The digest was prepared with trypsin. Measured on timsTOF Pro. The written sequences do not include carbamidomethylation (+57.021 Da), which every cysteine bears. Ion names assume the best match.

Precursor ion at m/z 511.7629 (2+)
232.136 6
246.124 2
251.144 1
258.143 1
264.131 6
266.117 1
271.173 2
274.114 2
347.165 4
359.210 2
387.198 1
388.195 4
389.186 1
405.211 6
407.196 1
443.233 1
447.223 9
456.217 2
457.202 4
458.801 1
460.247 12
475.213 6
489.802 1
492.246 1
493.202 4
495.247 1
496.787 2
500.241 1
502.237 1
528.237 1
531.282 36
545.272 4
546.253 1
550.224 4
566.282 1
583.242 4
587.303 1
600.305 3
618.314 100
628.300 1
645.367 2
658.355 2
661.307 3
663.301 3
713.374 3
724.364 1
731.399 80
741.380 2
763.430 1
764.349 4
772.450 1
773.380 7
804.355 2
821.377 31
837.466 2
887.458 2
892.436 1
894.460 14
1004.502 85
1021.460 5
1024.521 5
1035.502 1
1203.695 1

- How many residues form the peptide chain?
  9 residues in total.

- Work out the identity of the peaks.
  232.136 [y2 +GR], 347.165 [y3 +D], 460.247 [y4 +L], 531.282 [y5 +A], 618.314 [y6 +S], 731.399 [y7 +L], 894.460 [y8 +Y], 405.211 [b3 +QYL], 492.246 [b4 +S], 600.305 [y6-18], 274.114 [b2-18], 387.198 [b3-18], 475.213 [b4-17], 545.272 [b5-18], 546.253 [b5-17], 658.355 [b6-18], 773.380 [b7-18], 264.131 [a2]

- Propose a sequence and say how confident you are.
  #1 QYLSALDGR (99%)

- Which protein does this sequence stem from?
  Ubiquitin-like domain-containing protein (PDIGIT_LOCUS6734, A0A9W4UF02), residues 9 to 17.

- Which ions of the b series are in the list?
  b3 and b4.

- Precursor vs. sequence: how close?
  The calculated m/z comes out at 511.7669, for an error of -7.8 ppm.